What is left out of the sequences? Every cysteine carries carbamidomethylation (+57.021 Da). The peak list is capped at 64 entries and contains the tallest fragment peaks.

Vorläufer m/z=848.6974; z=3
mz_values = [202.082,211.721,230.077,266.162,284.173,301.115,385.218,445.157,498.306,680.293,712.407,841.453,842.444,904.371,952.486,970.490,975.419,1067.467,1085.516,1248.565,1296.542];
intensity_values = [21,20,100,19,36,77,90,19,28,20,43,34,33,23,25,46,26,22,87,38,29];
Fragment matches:
ion	m/z
y2	284.173
y3	385.218
y4	498.306
y6	712.407
y7	841.453
y8	970.490
y9	1085.516
y10	1248.565
y16++	975.419
b2	230.077
b3	301.115
y2-H2O	266.162
y8-H2O	952.486
a2	202.082
int EEGE	445.157
Top hit: NDAYMKEEGEEYDEEDVITHK - 0.99
PTMs: none
Molecular formula: C107H158N26O44S
Explained intensity: 82%
Neutral mass: 2543.070 Da
Residues the ladder does not order: N1-D2, Y4-M5, K6-E11, D16-V17, H20-K21

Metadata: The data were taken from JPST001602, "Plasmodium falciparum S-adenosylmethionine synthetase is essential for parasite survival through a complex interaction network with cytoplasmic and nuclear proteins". The sample: organism: Plasmodium falciparum; strain: NF54; extract: streptavidin pull-down of biotinylated proteins; method: nanoLC-MS/MS Orbitrap Exploris 480 DDA positive mode. Enzymatic digestion was performed using trypsin. Spectra were acquired by HCD fragmentation.